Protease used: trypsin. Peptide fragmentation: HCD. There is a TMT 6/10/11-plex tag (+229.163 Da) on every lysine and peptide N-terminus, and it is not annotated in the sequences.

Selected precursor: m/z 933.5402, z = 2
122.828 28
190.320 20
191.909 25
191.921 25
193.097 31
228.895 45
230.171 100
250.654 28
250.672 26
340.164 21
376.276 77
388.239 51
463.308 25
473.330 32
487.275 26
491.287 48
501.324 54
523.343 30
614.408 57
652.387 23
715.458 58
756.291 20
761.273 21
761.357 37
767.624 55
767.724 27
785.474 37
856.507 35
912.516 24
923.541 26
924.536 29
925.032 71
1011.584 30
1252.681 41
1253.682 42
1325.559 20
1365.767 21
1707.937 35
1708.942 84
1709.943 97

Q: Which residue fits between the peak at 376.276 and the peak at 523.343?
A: With a residue mass of 147.068, phenylalanine (F) matches the gap of 147.067.

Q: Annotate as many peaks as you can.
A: 230.171 whole tag, 376.276 y1, 388.239 b2, 473.330 a3, 501.324 b3, 523.343 y2, 614.408 b4, 652.387 y3, 785.474 b6, 856.507 b7, 923.541 y6, 924.536 prec-18(2+), 925.032 prec-17(2+), 1252.681 y10, 1253.682 y10 isotope, 1365.767 y11

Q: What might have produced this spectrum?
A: GTLLGNASGTIEFK
Match probability: 99%

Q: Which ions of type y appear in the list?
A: y1, y2, y3, y6, y10 and y11.

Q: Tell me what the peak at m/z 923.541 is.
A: The peak at m/z 923.541 belongs to y6, i.e. the last 6 residues (GTIEFK), charge 1+.

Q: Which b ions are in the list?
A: b2, b3, b4, b6 and b7.